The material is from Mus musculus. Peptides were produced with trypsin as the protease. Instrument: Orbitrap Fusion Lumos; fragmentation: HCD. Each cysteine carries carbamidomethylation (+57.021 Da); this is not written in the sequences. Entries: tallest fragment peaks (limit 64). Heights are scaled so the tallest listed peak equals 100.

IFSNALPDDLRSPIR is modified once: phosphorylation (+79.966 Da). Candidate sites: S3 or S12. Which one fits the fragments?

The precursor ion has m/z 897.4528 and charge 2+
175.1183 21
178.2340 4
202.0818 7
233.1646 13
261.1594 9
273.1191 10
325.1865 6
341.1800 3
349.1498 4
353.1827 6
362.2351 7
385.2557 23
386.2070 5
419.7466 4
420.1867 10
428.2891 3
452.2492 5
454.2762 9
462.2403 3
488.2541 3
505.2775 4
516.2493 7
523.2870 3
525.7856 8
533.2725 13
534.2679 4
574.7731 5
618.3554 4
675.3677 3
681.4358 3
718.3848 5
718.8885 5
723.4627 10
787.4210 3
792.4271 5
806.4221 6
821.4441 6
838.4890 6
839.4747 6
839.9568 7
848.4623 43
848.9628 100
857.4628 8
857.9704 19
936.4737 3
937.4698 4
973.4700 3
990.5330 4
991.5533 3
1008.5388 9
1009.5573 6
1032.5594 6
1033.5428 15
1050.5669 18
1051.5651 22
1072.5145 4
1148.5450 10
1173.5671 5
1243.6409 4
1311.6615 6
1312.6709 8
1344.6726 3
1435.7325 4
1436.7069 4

Modification site S12, peptide IFSNALPDDLRS[Phospho]PIR. Placement on S12 fits b5 at 533.2725, y6 at 821.4441 and y9 at 1148.5450; placement on S3 does not.

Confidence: 99%
Assignments: y1 +R 175.1183, y3 +PI 385.2557, y6 +LRS[Phospho] 821.4441, y7 +D 936.4737, y9 +PD 1148.5450, y9 2+ 574.7731, b2 +IF 261.1594, b4 +SN 462.2403, b5 +A 533.2725, b9 973.4700, y4-H3PO4 454.2762, y6-H3PO4 723.4627, y7-H3PO4 838.4890, y7-H3PO4 2+ 419.7466, y9-H3PO4 1050.5669, y9-H3PO4 2+ 525.7856, y10-H2O 1243.6409, y13-H3PO4 2+ 718.3848, b5-NH3 516.2493, b12-H3PO4 1311.6615, a2 233.1646, a5 505.2775, prec-H3PO4 2+ 848.4623, int SNA 273.1191, int FSN 349.1498, int FSNA 420.1867, y13-H3PO4 2+ isotope 718.8885, y7 isotope 937.4698, y9-H3PO4 isotope 1051.5651, b12-H3PO4 isotope 1312.6709